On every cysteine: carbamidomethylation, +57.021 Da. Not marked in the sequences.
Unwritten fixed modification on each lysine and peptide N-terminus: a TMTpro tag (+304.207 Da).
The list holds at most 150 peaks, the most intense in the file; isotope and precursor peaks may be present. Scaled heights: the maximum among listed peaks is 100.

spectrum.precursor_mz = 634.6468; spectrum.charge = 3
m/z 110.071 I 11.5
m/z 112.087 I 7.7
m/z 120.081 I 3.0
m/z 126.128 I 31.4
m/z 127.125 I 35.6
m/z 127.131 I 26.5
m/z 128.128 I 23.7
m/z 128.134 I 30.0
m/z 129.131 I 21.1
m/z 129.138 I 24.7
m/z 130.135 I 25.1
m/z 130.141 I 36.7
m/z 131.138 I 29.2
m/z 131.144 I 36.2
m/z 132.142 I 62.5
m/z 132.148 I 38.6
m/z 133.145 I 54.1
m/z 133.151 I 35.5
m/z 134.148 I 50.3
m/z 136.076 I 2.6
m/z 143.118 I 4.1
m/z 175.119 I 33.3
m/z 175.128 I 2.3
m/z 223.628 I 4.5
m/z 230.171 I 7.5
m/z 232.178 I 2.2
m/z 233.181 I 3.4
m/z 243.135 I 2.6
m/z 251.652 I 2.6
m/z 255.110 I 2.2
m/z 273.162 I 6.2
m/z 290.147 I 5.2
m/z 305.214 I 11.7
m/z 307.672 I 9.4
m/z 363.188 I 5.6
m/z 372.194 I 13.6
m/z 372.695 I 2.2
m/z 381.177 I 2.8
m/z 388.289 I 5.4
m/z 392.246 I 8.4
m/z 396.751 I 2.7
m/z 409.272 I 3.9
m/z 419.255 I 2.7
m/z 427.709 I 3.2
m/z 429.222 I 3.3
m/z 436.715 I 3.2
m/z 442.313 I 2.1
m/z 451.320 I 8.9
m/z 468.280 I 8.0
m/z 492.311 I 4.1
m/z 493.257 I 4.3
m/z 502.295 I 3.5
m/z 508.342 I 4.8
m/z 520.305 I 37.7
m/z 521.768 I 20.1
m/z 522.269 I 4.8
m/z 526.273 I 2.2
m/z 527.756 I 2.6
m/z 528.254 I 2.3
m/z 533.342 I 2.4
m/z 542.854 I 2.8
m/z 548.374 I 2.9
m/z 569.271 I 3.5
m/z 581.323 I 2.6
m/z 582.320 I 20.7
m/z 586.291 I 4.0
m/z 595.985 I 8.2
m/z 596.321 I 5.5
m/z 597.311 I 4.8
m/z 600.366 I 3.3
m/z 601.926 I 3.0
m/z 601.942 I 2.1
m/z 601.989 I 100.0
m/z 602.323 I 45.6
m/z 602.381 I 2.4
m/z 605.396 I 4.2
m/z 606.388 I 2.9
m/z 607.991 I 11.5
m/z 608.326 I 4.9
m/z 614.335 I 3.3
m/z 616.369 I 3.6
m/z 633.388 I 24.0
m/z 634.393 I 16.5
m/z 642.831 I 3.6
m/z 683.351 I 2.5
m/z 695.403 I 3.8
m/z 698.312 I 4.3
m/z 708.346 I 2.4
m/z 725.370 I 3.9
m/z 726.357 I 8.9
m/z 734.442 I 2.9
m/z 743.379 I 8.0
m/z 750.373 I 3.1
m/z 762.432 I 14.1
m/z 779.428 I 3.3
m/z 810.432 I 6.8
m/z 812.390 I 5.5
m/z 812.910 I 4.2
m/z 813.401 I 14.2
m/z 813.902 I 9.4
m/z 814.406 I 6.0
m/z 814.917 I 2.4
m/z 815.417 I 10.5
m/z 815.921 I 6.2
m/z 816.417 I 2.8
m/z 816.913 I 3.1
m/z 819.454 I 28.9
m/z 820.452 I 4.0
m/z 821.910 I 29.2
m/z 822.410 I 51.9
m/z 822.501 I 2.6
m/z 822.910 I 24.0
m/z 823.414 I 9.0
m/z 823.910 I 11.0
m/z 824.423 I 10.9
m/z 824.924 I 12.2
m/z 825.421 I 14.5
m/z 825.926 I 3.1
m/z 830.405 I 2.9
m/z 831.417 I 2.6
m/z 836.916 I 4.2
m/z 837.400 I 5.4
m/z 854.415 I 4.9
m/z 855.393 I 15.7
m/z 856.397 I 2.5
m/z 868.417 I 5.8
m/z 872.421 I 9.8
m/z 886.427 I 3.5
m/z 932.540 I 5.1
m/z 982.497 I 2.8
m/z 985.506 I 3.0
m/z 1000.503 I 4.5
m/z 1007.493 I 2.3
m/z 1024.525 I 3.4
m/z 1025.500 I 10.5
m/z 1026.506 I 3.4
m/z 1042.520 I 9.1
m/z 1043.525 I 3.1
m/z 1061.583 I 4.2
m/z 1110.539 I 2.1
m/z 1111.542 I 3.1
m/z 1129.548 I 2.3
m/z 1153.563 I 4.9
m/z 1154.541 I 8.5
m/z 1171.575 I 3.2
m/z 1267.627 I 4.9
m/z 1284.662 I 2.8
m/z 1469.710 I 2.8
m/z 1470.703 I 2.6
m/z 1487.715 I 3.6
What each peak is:
- y1, 175.119
- y2, 290.147
- y3^2, 223.628
- y4^2, 273.162
- b1, 392.246
- b2, 520.305
- b4, 762.432
- b5, 819.454
- b6, 932.540
- b7, 1061.583
- y3-17, 429.222
- y5-98, 614.335
- y5-98^2, 307.672
- y6-98, 743.379
- y6-98^2, 372.194
- y7-98, 872.421
- y7-98^2, 436.715
- y8-98, 985.506
- y8-98^2, 493.257
- y9-98, 1042.520
- y9-98^2, 521.768
- y10-98, 1171.575
- y10-98^2, 586.291
- y11-98, 1284.662
- y11-98^2, 642.831
- b2-18, 502.295
- b3-17, 616.369
- b12-98^2, 815.417
- a2, 492.311
- a3, 605.396
- a4, 734.442
- p-98^3, 601.989
- int LE, 243.135
- imm(R-17), 112.087
- tag ion, 305.214
- tag reporter, 126.128
- tag reporter, 127.125
- tag reporter, 127.131
- tag reporter, 128.128
- tag reporter, 128.134
- tag reporter, 129.131
- tag reporter, 129.138
- tag reporter, 130.135
- tag reporter, 130.141
- tag reporter, 131.138
- tag reporter, 131.144
- tag reporter, 132.142
- tag reporter, 132.148
- tag reporter, 133.145
- tag reporter, 133.151
- tag reporter, 134.148
- y6-98^2 iso1, 372.695
- y9-98^2 iso1, 522.269
- p-98^3 iso1, 602.323
- b12-98^2 iso1, 815.921
- b12-98^2 iso2, 816.417
- b12-98^2 iso3, 816.913
- b5 iso1, 820.452
- y9-98 iso1, 1043.525
Candidate peptides:
#1 SQLEGLEES(+79.97)VRDR (99%)
Molecular formula: C69[13C]7H130N21[15N]2O31P
Calculated mass: 1900.9216 Da
Error: -1.6 ppm
Share of listed intensity explained: 64%
From protein: Plexin-B2 (PLXNB2, O15031)
Position in protein: 1236-1248
Taxon: Homo sapiens
Neutral mass: 1900.919 Da

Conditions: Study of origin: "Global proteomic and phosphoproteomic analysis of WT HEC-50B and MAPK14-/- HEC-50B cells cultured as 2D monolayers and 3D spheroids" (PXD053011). Source organism: Homo sapiens. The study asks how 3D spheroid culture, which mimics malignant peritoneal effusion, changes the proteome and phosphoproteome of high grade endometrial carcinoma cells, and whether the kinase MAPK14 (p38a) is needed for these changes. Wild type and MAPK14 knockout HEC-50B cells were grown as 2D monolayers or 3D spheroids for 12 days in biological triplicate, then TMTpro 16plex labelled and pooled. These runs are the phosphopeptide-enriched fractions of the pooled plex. Sample details: strain: HEC-50B; material: cells; time: 12 days culture; extract: phosphopeptides (Fe-NTA enrichment); mixed conditions: wild type and MAPK14 knockout, 2D monolayer and 3D spheroid; fraction: 4. The peptides come from proteins digested with trypsin. The peptide ions were fragmented by HCD; the mass spectrometer was Orbitrap Exploris 480.